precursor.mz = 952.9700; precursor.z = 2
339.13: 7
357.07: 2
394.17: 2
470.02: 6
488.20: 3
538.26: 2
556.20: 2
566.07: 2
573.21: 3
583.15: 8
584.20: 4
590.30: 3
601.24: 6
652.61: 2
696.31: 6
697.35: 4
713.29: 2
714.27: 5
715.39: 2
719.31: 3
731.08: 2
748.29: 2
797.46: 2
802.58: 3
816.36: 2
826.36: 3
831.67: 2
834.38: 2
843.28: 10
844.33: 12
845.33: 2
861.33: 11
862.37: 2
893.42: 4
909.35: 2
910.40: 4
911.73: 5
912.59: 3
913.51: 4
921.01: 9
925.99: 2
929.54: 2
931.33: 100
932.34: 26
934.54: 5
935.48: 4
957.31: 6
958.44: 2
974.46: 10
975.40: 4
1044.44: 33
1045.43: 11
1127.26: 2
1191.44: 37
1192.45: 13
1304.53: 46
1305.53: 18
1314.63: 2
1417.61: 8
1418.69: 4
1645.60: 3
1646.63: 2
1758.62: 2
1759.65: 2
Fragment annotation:
339.13: b3-H2O
357.07: b3
470.02: b4-H2O
488.20: b4
583.15: b5-H2O
590.30: y5
601.24: b5
696.31: b6-H2O
714.27: b6
715.39: b6 isotope
719.31: y6
834.38: y7
843.28: b7-H2O
844.33: b7-NH3
845.33: b7-NH3 isotope
861.33: b7
862.37: b7 isotope
931.33: y8
932.34: y8 isotope
957.31: b8-NH3
958.44: b8-NH3 isotope
974.46: b8
975.40: b8 isotope
1044.44: y9
1045.43: y9 isotope
1191.44: y10
1192.45: y10 isotope
1304.53: y11
1305.53: y11 isotope
1417.61: y12
1418.69: y12 isotope
1645.60: b14
1646.63: b14 isotope
Match: ELNMIIM(+15.99)LPDENTDLK, very strong, 99%
Mods: oxidation on M7
Matched intensity: 82%
Bonds covered: 10 of 15
Observed mass: 1903.925 Da
Stretches of unproven order: E1-N3, N12-D14, L15-K16

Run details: Proteins were cut into peptides with trypsin. Acquired on LTQ Orbitrap Velos with CID. Fragment m/z values are accurate only to about 0.5.